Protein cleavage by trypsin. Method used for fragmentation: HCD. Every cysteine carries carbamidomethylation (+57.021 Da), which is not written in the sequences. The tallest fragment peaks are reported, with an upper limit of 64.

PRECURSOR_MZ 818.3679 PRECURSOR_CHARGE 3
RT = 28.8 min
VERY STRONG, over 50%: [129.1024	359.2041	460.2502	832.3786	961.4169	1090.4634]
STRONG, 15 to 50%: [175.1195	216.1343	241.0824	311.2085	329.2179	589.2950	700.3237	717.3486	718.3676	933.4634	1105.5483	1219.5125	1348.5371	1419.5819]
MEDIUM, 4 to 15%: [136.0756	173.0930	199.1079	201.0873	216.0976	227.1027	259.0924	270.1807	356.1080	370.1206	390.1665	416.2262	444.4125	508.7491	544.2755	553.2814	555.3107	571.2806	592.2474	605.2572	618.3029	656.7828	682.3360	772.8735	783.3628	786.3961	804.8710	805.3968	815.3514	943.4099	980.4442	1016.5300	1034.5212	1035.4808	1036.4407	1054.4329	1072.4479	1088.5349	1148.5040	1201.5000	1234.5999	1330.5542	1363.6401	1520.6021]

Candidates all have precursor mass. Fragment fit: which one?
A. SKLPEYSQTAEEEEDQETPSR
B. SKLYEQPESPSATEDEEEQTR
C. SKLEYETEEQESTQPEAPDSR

SKLPEYSQTAEEEEDQETPSR, listed as A.

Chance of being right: 99%
Matched peaks: {"y1": 175.1195, "y3": 359.2041, "y4": 460.2502, "y5": 589.2950, "y6": 717.3486, "y7": 832.3786, "y8": 961.4169, "y9": 1090.4634, "y10": 1219.5125, "y11": 1348.5371, "y12": 1419.5819, "b2": 216.1343, "b3": 329.2179, "b5": 555.3107, "b6": 718.3676, "b7": 805.3968, "b8": 933.4634, "b9": 1034.5212, "b10": 1105.5483, "b10++": 553.2814, "b11": 1234.5999, "b12": 1363.6401, "b12++": 682.3360, "y5-H2O": 571.2806, "y6-NH3": 700.3237, "y7-NH3": 815.3514, "y8-H2O": 943.4099, "y9-H2O": 1072.4479, "y10-H2O": 1201.5000, "y11-H2O": 1330.5542, "y18-NH3++": 1054.4329, "b2-NH3": 199.1079, "b3-H2O": 311.2085, "b9-H2O++": 508.7491, "b10-NH3": 1088.5349, "b10-H2O++": 544.2755, "internal TA": 173.0930, "internal AE": 201.0873, "internal SQ": 216.0976, "internal PE": 227.1027, "internal EE-H2O": 241.0824, "internal EE": 259.0924, "internal PEY": 390.1665, "internal PEYSQ": 605.2572, "imm Y": 136.0756}